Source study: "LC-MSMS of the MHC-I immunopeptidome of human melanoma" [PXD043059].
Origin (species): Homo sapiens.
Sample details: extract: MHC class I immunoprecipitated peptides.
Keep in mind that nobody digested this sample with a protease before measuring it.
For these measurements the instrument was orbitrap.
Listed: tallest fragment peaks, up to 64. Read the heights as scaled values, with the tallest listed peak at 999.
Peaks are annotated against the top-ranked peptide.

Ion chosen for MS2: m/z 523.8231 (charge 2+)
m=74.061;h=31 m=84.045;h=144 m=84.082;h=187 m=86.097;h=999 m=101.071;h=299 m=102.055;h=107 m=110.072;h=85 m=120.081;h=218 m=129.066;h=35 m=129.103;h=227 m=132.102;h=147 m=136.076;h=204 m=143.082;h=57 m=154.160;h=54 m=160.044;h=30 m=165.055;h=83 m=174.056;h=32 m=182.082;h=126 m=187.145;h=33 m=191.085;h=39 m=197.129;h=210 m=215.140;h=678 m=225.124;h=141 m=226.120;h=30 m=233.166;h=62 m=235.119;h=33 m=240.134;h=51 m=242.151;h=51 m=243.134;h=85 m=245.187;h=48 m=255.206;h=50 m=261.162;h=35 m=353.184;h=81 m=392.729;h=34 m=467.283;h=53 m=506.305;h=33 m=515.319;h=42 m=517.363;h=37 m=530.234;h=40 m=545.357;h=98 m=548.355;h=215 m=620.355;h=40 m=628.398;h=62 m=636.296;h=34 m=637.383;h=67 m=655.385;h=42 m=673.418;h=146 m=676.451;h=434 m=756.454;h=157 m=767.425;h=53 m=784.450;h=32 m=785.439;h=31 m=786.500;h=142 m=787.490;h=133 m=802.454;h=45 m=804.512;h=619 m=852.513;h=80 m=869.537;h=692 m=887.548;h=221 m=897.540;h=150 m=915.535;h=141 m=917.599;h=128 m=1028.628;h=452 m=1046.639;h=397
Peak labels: 132.102 -> y1; 245.187 -> y2; 548.355 -> y4; 676.451 -> y5; 804.512 -> y6; 917.599 -> y7; 243.134 -> b2; 655.385 -> b5; 802.454 -> b6; 915.535 -> b7; 787.490 -> y6-NH3; 225.124 -> b2-H2O; 353.184 -> b3-H2O; 637.383 -> b5-H2O; 784.450 -> b6-H2O; 785.439 -> b6-NH3; 392.729 -> b6-H2O++; 897.540 -> b7-H2O; 102.055 -> a1; 215.140 -> a2; 887.548 -> a7; 1046.639 -> precursor; 233.166 -> int. FI-CO; 242.151 -> int. LQ; 261.162 -> int. FI; 545.357 -> int. KRFI; 84.045 -> imm(E-H2O); 84.082 -> imm(K-NH3); 86.097 -> imm(L/I); 101.071 -> imm(Q); 120.081 -> imm(F)
First choice: ELQKRFIL, 99%
Molecular formula: C49H83N13O12
Precursor error: +3.1 ppm
Intensity explained: 64%
Bonds covered: 7 of 7
Protein's organism: Homo sapiens
Measured neutral mass: 1045.632 Da
Order not fixed by the main ion series: none